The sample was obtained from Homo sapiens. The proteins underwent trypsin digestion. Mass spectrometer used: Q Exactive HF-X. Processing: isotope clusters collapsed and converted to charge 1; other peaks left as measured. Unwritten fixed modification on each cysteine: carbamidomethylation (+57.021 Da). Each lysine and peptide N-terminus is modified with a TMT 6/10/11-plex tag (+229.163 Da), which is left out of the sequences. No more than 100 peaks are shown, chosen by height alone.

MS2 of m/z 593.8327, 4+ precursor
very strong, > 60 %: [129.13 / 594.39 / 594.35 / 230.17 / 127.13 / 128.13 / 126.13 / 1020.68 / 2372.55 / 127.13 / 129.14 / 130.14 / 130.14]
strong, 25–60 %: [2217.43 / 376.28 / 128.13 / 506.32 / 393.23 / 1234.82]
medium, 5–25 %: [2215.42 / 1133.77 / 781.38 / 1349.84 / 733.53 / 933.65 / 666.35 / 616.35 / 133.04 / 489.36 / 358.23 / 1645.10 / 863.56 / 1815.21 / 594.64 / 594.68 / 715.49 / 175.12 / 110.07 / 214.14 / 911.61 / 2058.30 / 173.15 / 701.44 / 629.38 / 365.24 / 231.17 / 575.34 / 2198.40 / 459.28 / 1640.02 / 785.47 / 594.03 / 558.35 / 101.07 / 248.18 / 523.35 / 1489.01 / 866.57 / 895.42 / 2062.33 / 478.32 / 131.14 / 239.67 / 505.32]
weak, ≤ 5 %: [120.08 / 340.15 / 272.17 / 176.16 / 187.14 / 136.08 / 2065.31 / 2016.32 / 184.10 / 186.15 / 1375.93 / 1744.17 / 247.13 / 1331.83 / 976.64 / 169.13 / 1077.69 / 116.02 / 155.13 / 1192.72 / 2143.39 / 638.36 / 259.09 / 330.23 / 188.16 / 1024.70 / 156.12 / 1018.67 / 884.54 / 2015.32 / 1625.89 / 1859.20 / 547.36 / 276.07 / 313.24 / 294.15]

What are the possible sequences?
YICDNQDTISSKLK
Conf.: 99%

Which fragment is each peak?
376.28 is y1+ +K; 489.36 is y2+ +L; 933.65 is y4+ +SK; 1020.68 is y5+ +S; 1133.77 is y6+ +I; 1234.82 is y7+ +T; 1349.84 is y8+ +D; 393.23 is b1+ +Y; 506.32 is b2+ +I; 666.35 is b3+ +C; 781.38 is b4+ +D; 895.42 is b5+ +N; 1331.83 is y8-H2O+; 365.24 is a1+; 478.32 is a2+; 638.36 is a3+; 101.07 is imm Q; 133.04 is imm C(cam); 136.08 is imm Y; 230.17 is tag ion; 126.13 is reporter ion; 127.13 is reporter ion; 127.13 is reporter ion; 128.13 is reporter ion; 128.13 is reporter ion; 129.13 is reporter ion; 129.14 is reporter ion; 130.14 is reporter ion; 130.14 is reporter ion; 131.14 is reporter ion; 231.17 is tag ion 13C

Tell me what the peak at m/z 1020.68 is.
m/z 1020.68, ion y5+, the last 5 residues (SSKLK), charge 1+.